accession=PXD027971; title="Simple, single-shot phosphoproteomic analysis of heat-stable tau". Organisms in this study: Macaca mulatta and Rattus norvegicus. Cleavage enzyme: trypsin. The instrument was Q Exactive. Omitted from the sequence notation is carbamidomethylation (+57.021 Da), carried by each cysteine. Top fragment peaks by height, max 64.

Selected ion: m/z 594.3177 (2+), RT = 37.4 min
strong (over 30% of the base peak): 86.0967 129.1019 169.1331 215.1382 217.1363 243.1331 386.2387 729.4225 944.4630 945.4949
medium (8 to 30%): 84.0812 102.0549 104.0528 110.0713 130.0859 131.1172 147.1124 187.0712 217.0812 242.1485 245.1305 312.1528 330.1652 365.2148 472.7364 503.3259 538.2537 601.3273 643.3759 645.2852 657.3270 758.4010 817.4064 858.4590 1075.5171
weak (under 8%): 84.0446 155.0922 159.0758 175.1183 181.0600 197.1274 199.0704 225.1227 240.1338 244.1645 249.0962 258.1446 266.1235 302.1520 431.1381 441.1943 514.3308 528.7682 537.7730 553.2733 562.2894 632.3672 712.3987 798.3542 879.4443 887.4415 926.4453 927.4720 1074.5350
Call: LQ(deam)SEPESIRK
Assignment confidence: firm
Other possibilities: none found
Mods: deamidation on Q2
Molecular formula: C50H86N14O19
Theoretical neutral mass: 1186.6194 Da
Precursor mass error: +1.2 ppm
Intensity explained: 57%
Order not shown by the fragments: S7-R9
Peak assignments:
84.0446,imm(E-H2O)
84.0812,imm(K-NH3)
86.0967,imm(L/I)
102.0549,imm(E)
129.1019,y1-H2O
130.0859,y1-NH3
147.1124,y1
199.0704,internal Q(deam)S-H2O
215.1382,a2
217.0812,internal Q(deam)S
225.1227,b2-H2O
243.1331,b2
312.1528,b3-H2O
330.1652,b3
365.2148,y6++
441.1943,b4-H2O
503.3259,y4
528.7682,y9-H2O++
537.7730,y9++
538.2537,b5-H2O
632.3672,y5
712.3987,y6-NH3
729.4225,y6
858.4590,y7
945.4949,y8
1074.5350,y9